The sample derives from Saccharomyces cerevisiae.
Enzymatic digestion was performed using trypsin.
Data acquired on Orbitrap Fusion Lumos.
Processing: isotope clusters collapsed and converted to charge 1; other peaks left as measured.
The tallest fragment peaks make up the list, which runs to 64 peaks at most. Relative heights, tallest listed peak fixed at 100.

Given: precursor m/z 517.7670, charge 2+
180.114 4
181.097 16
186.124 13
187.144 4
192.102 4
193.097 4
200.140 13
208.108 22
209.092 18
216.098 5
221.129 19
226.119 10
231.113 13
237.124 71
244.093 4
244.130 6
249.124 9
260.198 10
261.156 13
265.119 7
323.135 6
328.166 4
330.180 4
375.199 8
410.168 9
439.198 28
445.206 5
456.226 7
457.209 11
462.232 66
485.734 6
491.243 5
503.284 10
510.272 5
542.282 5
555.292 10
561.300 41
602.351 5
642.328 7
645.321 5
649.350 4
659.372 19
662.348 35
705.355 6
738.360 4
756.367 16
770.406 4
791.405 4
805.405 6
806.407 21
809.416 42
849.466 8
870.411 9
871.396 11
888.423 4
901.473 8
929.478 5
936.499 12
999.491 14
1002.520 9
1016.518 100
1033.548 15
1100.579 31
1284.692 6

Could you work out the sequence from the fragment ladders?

Since the precursor at m/z 517.7670 has charge 2+, its neutral mass is 1033.519 Da.

y ladder, read from the C-terminal end, beginning with water plus a proton (19.018):
y2 261.156: +242.138 = a gap that may be E + L/I, or K + N (this step gives no order)
y3 375.199: +114.043 = N
y4 462.232: +87.033 = S
y5 561.300: +99.068 = V
y6 662.348: +101.048 = T
y7 809.416: +147.068 = F
Gap between the last y ion and the whole peptide (MH+): 225.11 = a gap that may be P + Q (this step gives no order)

b series, N-terminal residue first, counted from a proton (1.007):
b2 226.119: +225.112 = a gap that may be P + Q (this step gives no order)
b 888.423: +662.304 = a stretch of undetermined residues
From the last b ion to the whole peptide (MH+ - H2O): 128.09 = K

Given the precursor mass, the b ion at 888.423 and the y ion at 261.156 break bonds that are 114.04 apart: N

Together the steps give [gap 225.112]FTVSNNK, with each open stretch written as its mass.

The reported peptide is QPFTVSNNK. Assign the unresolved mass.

Gap 225.112 -> QP (225.111)
The peptide's calculated mass is 1033.519 Da.

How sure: very strong
Marked peaks: 208.11: b2-H2O | 209.09: b2-NH3 | 226.12: b2 | 244.13: y2-NH3 | 261.16: y2 | 375.20: y3 | 445.21: y4-NH3 | 456.23: b4-H2O | 457.21: b4-NH3 | 462.23: y4 | 555.29: b5-H2O | 561.30: y5 | 642.33: b6-H2O | 645.32: y6-NH3 | 662.35: y6 | 756.37: b7-H2O | 791.41: y7-H2O | 809.42: y7 | 870.41: b8-H2O | 871.40: b8-NH3 | 888.42: b8